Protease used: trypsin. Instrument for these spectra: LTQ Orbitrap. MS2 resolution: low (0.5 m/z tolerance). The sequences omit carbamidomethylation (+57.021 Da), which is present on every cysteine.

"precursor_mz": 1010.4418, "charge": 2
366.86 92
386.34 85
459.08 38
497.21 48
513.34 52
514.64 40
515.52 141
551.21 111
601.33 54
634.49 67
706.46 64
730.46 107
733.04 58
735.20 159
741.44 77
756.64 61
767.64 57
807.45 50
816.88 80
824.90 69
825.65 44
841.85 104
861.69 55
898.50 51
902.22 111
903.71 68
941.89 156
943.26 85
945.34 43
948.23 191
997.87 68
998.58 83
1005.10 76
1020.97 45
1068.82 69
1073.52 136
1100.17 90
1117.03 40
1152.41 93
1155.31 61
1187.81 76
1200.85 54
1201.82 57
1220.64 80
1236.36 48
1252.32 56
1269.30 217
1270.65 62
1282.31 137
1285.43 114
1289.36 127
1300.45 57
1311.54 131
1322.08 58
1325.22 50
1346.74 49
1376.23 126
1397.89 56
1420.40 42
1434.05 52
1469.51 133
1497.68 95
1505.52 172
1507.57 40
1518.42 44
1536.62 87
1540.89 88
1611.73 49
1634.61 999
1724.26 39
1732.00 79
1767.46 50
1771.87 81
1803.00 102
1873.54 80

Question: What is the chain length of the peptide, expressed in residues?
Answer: 19 amino acid residues.

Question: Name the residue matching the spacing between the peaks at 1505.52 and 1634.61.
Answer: The separation is 129.09, consistent with glutamate (E) at residue mass 129.04.

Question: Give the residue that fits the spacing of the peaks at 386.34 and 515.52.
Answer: The gap comes to 129.18. The residue that fits is glutamate (E), residue mass 129.04.

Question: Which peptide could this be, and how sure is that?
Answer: (pyro)-QLLAAAALDS(ph)DDEEEPAAK
Match confidence: almost certain, 99%
Alternative assignments: n/a

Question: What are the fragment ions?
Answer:
m/z 386.34: y4
m/z 497.21: y5-H2O
m/z 515.52: y5
m/z 551.21: b6
m/z 735.20: b8 or y13++
m/z 841.85: y16++
m/z 898.50: y17++
m/z 1152.41: y10-H2O
m/z 1285.43: y11
m/z 1300.45: y12-H3PO4
m/z 1469.51: y13
m/z 1505.52: b14
m/z 1536.62: b15-H3PO4
m/z 1611.73: y15
m/z 1634.61: b15
m/z 1873.54: b18

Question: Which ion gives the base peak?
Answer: m/z 1634.61 is due to b15, that is, the first 15 residues (QLLAAAALDSDDEEE), charge 1+.

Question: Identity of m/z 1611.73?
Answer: The ion y15 gives the peak at m/z 1611.73; it corresponds to the last 15 residues (AAALDSDDEEEPAAK), charge 1+.

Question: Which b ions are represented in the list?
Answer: b6, b14, b15 and b18.

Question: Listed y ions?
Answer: y4, y5, y11, y13, y15, y16 and y17.